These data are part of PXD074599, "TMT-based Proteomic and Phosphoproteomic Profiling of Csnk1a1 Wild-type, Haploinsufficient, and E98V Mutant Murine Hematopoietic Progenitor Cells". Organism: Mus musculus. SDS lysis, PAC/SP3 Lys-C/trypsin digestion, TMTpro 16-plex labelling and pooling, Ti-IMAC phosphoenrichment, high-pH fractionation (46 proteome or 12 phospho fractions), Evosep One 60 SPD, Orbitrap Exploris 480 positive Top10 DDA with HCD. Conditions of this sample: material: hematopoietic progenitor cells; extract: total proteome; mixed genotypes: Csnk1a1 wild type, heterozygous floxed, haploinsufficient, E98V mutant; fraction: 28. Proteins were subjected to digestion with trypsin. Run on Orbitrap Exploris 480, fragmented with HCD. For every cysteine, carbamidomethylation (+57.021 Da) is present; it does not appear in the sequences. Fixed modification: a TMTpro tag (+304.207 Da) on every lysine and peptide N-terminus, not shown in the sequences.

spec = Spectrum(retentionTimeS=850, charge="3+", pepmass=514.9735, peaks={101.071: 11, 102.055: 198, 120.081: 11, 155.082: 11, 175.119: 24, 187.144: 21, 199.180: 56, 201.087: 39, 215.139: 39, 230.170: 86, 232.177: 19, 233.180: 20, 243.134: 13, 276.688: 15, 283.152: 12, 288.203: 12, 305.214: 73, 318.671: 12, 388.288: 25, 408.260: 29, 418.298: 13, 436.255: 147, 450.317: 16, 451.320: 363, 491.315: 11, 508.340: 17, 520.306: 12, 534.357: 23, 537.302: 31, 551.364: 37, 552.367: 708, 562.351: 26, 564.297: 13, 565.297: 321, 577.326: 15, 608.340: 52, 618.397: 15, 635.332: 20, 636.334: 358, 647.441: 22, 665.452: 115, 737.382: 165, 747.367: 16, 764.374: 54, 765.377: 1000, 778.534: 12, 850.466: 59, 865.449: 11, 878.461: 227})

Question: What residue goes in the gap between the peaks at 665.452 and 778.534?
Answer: The gap equals 113.082 and corresponds to leucine or isoleucine (L/I), which has a residue mass of 113.084.

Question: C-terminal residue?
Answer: K (lysine).

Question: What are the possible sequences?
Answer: MEAELITK
Confidence: 99%

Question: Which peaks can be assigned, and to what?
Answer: 451.320 -> y1; 552.367 -> y2; 276.688 -> y2++; 665.452 -> y3; 778.534 -> y4; 436.255 -> b1; 565.297 -> b2; 636.334 -> b3; 765.377 -> b4; 878.461 -> b5; 534.357 -> y2-H2O; 647.441 -> y3-H2O; 747.367 -> b4-H2O; 408.260 -> a1; 537.302 -> a2; 608.340 -> a3; 737.382 -> a4; 850.466 -> a5; 187.144 -> internal IT-CO; 201.087 -> internal EA; 215.139 -> internal IT; 243.134 -> internal EL; 102.055 -> E immonium; 305.214 -> whole tag

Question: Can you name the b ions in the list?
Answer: b1, b2, b3, b4 and b5.